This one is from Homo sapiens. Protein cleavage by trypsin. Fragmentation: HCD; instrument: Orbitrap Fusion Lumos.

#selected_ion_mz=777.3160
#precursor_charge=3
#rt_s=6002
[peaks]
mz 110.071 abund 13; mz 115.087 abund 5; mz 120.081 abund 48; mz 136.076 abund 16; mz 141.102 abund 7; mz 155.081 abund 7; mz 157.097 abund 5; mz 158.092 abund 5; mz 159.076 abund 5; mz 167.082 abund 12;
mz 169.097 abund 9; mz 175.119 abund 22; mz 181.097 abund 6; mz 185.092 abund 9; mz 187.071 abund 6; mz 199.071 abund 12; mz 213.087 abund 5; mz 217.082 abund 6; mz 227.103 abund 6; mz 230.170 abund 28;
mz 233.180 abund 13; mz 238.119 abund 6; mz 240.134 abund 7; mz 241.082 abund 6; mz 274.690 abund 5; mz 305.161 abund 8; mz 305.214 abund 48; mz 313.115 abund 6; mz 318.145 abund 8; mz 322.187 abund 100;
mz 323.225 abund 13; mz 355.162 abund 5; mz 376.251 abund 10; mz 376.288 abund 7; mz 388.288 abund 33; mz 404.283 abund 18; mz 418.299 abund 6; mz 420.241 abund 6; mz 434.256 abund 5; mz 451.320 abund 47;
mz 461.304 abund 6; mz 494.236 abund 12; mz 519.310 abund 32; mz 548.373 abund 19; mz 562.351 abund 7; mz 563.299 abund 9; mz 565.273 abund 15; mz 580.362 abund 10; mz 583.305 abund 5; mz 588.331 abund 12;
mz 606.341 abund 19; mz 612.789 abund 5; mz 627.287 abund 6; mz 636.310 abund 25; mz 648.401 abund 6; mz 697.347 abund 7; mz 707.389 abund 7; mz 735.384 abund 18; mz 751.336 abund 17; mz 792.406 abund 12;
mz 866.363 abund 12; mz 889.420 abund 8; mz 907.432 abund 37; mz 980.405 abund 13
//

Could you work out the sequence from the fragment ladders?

With m/z 777.3160 and charge 3+, the precursor has a neutral mass of 2328.926 Da.

y fragments, read from the C-terminus, starting with one water and one proton (19.018):
y1 175.119: +156.101 = R
y2 322.187: +147.068 = F
y4 494.236: +172.049 = a gap that may be D + G (this step gives no order)
y5 565.273: +71.037 = A
y6 636.310: +71.037 = A
y7 751.336: +115.026 = D
y8 866.363: +115.027 = D
y9 980.405: +114.042 = N
Step from the final y ion to the whole peptide (MH+): 1349.53 = a gap that this step does not resolve

Take a proton (1.007) as the start and read the b series from the N-terminus:
b1 404.283: +403.276 = V with the terminal +304.21
b2 519.310: +115.027 = D
b3 606.341: +87.031 = S
b4 735.384: +129.043 = E
b5 792.406: +57.022 = G
b6 907.432: +115.026 = D

b 907.432 plus y 980.405 differs from the neutral mass plus two protons by 443.10 = a gap that this step does not resolve

That gives [TMTpro]-VDSEGD[gap 443.10]NDDAA[gap 172.049]FR; these steps do not settle the rest.

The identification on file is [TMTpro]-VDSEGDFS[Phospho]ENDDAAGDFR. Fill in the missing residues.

FS[Phospho]E accounts for the 443.10 gap (calc. 443.109).
GD accounts for the 172.049 gap (calc. 172.048).
The whole peptide comes to 2328.934 Da, against 2328.926 measured.

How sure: 99%
Annotated peaks: 120.081 is imm(F), 158.092 is y1-NH3, 159.076 is internal EG-CO, 175.119 is y1, 187.071 is internal EG, 199.071 is internal SE-H2O, 217.082 is internal SE, 305.161 is y2-NH3, 305.214 is whole tag, 322.187 is y2, 376.288 is a1, 404.283 is b1, 494.236 is y4, 519.310 is b2, 565.273 is y5, 588.331 is b3-H2O, 606.341 is b3, 636.310 is y6, 707.389 is a4, 735.384 is b4, 751.336 is y7, 792.406 is b5, 866.363 is y8, 889.420 is b6-H2O, 907.432 is b6, 980.405 is y9